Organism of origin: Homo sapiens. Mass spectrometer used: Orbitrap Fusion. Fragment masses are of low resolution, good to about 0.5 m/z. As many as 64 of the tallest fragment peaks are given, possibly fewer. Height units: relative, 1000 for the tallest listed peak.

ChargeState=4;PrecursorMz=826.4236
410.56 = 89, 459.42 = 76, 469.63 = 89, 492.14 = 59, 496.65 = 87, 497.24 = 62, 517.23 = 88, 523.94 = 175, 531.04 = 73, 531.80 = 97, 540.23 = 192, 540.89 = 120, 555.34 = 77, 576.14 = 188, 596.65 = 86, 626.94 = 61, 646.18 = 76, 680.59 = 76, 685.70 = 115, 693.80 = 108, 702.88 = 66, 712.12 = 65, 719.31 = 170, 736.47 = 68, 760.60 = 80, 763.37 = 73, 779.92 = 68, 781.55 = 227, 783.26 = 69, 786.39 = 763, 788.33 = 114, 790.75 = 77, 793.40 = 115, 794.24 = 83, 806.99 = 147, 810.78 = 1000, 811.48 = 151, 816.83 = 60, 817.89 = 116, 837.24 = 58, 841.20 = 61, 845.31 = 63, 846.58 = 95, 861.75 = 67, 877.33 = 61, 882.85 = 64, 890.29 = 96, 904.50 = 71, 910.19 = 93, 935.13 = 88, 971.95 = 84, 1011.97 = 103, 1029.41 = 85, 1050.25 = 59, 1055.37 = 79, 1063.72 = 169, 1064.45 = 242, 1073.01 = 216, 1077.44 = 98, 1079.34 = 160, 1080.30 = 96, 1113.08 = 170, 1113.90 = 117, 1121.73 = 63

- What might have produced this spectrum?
  - (+229.16)-NRHS(+79.97)LEISSALNM(+15.99)FNIAPHGPDISK(+229.16) 0.85
- (+229.16)-NRHSLEIS(+79.97)SALNM(+15.99)FNIAPHGPDISK(+229.16) 0.05
- (+229.16)-NRHSLEISS(+79.97)ALNM(+15.99)FNIAPHGPDISK(+229.16) 0.05

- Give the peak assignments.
  576.14 y_3, 788.33 y_5, 845.31 y_6, 1079.34 y_8, 540.23 y_8 2+, 935.13 y_23 3+, 702.88 b_10 2+, 890.29 b_13 2+, 1029.41 y_17 2+ or b_6-NH3, 1080.30 y_8 13C

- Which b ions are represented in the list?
  b10 and b13.

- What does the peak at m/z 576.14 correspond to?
  The ion y_3 gives the peak at m/z 576.14; it corresponds to the last 3 residues (ISK), charge 1+.

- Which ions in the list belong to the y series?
  y3, y5, y6, y8 and y23.